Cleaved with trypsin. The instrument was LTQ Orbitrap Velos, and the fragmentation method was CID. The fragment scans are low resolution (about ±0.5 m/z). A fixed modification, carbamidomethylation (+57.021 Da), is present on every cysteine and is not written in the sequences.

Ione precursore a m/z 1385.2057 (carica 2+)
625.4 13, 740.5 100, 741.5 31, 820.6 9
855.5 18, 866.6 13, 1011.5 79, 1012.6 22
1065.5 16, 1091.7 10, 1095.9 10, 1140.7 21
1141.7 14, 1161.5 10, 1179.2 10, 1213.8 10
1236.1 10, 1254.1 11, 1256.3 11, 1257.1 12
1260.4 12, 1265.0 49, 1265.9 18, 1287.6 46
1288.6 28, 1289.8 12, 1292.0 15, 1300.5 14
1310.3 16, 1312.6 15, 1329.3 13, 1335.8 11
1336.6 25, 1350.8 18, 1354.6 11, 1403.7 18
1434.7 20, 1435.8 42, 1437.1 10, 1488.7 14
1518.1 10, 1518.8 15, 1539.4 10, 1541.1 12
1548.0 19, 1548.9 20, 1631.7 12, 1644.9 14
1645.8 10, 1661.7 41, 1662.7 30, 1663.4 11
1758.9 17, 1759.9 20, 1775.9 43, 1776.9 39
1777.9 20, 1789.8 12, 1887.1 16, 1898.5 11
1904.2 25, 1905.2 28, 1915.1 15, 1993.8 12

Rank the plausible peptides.
IGAPGVEEIKNNLFFEGVDWEHIR
Reliability: 0.99
Close rivals: none

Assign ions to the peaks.
740.5 = y5 | 855.5 = y6 | 1011.5 = y8 | 1140.7 = y9 | 1287.6 = y10 | 1434.7 = y11 | 1548.0 = y12 | 1661.7 = y13 | 1775.9 = y14 | 1904.2 = y15 | 1265.0 = y21^2+ | 1300.5 = y22^2+ | 866.6 = b9 | 1335.8 = b13 | 1758.9 = b16 | 1915.1 = b18 | 1644.9 = y13-NH3 | 1091.7 = b11-NH3 | 741.5 = y5 isotope | 1012.6 = y8 isotope | 1141.7 = y9 isotope | 1288.6 = y10 isotope | 1548.9 = y12 isotope | 1645.8 = y13-NH3 isotope | 1662.7 = y13 isotope | 1759.9 = b16 isotope | 1776.9 = y14 isotope | 1905.2 = y15 isotope